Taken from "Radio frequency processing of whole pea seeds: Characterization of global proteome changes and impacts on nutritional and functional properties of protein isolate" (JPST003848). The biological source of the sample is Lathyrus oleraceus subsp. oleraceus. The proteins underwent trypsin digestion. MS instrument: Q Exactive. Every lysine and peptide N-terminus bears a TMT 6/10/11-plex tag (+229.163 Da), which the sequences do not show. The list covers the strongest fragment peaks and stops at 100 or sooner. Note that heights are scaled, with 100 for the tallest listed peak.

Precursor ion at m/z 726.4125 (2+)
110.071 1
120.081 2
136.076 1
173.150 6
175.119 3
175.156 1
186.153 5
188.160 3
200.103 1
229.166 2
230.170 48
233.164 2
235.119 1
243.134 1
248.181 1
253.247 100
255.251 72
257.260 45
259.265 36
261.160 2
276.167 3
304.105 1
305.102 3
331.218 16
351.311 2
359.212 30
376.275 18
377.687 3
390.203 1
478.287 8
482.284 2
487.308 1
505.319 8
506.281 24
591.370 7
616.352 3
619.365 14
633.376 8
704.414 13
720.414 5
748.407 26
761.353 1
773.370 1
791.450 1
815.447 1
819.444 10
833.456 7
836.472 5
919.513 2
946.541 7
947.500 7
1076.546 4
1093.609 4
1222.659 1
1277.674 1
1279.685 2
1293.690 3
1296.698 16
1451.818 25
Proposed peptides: {"EFLEAQEK": 0.99}
Calculated monoisotopic mass: 1450.8073 Da | Mass error: +2.1 ppm | Cleavages seen: 7 of 7 | Source protein: Uncharacterized protein (KIW84_074098, A0A9D4VSV0) | Residues whose order the peaks leave open: none
What each peak is: imm(F) at 120.081; whole tag at 230.170; a1 at 331.218; b1 at 359.212; y1 at 376.275; FLE internal at 390.203; a2 at 478.287; y2-18 at 487.308; y2 at 505.319; b2 at 506.281; a3 at 591.370; y3-17 at 616.352; b3 at 619.365; y3 at 633.376; y4 at 704.414; a4 at 720.414; b4 at 748.407; a5 at 791.450; y5-18 at 815.447; b5 at 819.444; y5 at 833.456; a6 at 919.513; y6 at 946.541; b6 at 947.500; b7 at 1076.546; y7 at 1093.609; precursor at 1451.818